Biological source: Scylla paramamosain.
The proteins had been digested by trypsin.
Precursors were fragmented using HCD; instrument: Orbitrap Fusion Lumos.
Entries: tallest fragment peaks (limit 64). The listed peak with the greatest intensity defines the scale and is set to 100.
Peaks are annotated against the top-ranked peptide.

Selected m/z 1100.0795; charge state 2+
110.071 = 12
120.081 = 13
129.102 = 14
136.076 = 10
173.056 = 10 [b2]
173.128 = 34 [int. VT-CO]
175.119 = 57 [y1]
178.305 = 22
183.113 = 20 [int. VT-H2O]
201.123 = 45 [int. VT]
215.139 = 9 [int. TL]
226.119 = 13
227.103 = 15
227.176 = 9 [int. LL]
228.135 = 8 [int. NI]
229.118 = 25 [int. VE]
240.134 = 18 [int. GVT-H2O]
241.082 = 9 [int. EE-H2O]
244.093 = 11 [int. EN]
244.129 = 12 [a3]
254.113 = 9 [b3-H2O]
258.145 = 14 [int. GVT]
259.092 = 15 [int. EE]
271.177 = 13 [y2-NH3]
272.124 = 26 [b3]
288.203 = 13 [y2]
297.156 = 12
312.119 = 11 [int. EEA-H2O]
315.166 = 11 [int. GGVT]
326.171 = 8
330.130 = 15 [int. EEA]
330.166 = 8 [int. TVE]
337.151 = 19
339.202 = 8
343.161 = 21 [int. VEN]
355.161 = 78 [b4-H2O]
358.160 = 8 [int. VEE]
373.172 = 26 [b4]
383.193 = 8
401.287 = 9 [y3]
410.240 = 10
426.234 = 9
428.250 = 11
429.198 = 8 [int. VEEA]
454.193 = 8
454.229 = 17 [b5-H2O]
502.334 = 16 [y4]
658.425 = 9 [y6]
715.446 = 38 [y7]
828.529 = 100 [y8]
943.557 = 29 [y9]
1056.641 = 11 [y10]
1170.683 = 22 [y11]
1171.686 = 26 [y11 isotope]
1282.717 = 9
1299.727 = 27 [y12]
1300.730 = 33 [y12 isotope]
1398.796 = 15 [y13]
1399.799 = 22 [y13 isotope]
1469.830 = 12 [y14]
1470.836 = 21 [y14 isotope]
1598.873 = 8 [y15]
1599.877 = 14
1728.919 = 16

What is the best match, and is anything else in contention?
DGVTVEEAVENIDIGGVTLLR
Assignment confidence: very strong, 99%

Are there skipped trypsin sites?
It has none.

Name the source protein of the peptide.
Bifunctional purine biosynthesis protein ATIC (O3P69_017433, A0AAW0TWC8), residues 115 to 135.